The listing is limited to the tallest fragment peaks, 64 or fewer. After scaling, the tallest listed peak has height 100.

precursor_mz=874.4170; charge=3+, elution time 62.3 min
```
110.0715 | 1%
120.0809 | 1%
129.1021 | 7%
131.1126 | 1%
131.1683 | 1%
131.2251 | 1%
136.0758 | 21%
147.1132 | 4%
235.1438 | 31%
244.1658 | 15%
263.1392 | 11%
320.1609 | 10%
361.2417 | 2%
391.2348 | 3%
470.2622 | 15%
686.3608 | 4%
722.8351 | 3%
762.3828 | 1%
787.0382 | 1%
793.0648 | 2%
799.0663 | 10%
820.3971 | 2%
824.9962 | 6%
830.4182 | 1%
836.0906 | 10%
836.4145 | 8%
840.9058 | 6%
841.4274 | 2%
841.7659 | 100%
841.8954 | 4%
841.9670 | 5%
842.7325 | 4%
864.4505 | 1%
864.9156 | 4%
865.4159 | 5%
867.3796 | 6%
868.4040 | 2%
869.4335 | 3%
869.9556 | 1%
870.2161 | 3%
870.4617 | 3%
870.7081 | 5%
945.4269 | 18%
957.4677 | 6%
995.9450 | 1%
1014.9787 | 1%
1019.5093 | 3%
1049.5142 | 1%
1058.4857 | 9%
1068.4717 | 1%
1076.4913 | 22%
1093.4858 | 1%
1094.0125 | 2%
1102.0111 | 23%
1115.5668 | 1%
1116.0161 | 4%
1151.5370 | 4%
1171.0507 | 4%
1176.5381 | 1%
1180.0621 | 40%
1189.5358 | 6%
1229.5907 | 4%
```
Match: YVGVSSDSVGGFRYNERYDPEPK
P(correct): 0.90
Modified residues: none
Elemental formula: C116H169N31O39
Calculated monoisotopic mass: 2620.2194 Da
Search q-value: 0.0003
Neutral mass: 2620.229 Da
Stretches of unproven order: S8-D19, P20-E21
Annotated peaks:
```
110.0715 | 1% n/a
120.0809 | 1% immonium F
129.1021 | 7% y1-18
131.1126 | 1% n/a
131.1683 | 1% n/a
131.2251 | 1% n/a
136.0758 | 21% immonium Y
147.1132 | 4% y1
235.1438 | 31% a2
244.1658 | 15% y2
263.1392 | 11% b2
320.1609 | 10% b3
361.2417 | 2% n/a
391.2348 | 3% n/a
470.2622 | 15% y4
686.3608 | 4% n/a
722.8351 | 3% n/a
762.3828 | 1% n/a
787.0382 | 1% y21^3+
793.0648 | 2% n/a
799.0663 | 10% n/a
820.3971 | 2% n/a
824.9962 | 6% n/a
830.4182 | 1% n/a
836.0906 | 10% n/a
836.4145 | 8% n/a
840.9058 | 6% n/a
841.4274 | 2% n/a
841.7659 | 100% n/a
841.8954 | 4% n/a
841.9670 | 5% n/a
842.7325 | 4% n/a
864.4505 | 1% n/a
864.9156 | 4% n/a
865.4159 | 5% n/a
867.3796 | 6% n/a
868.4040 | 2% parent-18^3+
869.4335 | 3% n/a
869.9556 | 1% n/a
870.2161 | 3% n/a
870.4617 | 3% n/a
870.7081 | 5% n/a
945.4269 | 18% n/a
957.4677 | 6% y16^2+
995.9450 | 1% n/a
1014.9787 | 1% y17^2+
1019.5093 | 3% n/a
1049.5142 | 1% n/a
1058.4857 | 9% y18^2+
1068.4717 | 1% n/a
1076.4913 | 22% b19^2+
1093.4858 | 1% y19-17^2+
1094.0125 | 2% n/a
1102.0111 | 23% y19^2+
1115.5668 | 1% n/a
1116.0161 | 4% b20-18^2+
1151.5370 | 4% y20^2+
1171.0507 | 4% y21-18^2+
1176.5381 | 1% n/a
1180.0621 | 40% y21^2+
1189.5358 | 6% b21^2+
1229.5907 | 4% y22^2+
```

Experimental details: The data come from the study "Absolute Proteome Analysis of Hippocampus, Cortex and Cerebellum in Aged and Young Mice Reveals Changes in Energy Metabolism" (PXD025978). This sample is of Mus musculus origin. The sample: strain: C57BL/10J; extract: SDS lysate, MED FASP LysC and trypsin digest. The digest was prepared with trypsin. For these measurements the instrument was Q Exactive HF and fragmentation was done by HCD.